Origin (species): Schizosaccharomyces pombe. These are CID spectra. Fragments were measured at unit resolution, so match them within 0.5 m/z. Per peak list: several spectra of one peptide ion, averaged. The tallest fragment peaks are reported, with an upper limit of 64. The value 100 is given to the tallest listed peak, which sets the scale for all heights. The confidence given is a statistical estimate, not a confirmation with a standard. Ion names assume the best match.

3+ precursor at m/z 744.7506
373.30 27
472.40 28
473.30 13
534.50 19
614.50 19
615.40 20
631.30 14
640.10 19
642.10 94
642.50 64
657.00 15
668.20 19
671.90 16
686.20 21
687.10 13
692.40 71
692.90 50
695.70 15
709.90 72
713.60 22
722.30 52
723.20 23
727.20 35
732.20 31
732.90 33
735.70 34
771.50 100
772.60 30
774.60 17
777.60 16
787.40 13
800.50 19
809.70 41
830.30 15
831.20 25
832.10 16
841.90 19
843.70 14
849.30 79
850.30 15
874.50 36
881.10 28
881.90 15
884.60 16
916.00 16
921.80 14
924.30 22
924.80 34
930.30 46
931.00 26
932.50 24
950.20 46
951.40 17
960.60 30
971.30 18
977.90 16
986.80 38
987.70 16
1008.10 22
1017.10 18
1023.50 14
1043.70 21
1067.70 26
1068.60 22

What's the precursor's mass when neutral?
The calculation (m/z − 1.00728) × 3 returns 2231.230 Da.

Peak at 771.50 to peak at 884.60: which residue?
The gap comes to 113.10. The residue that fits is leucine or isoleucine (L/I), residue mass 113.08.

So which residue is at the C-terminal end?
Lysine, written K.

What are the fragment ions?
373.30 -> y3 +ILK, 472.40 -> y4 +V, 642.50 -> y6 +GI, 771.50 -> y7 +E, 884.60 -> y8 +L, 642.10 -> y12^2, 692.40 -> y13^2 +T, 809.70 -> y15^2 +AY, 924.80 -> y17^2 +TE, 615.40 -> b6, 849.30 -> b8 +AY, 631.30 -> b12^2, 881.10 -> b17^2, 930.30 -> b18^2 +V, 1043.70 -> b20^2 +IL, 772.60 -> y7 iso1, 850.30 -> b8 iso1

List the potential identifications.
AELATEAYTPLTSLEGIVILK [very strong]

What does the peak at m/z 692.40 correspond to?
It is y13^2 at m/z 692.40: the last 13 residues (TPLTSLEGIVILK), charge 2+.

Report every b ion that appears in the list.
b6, b8, b12, b17, b18 and b20.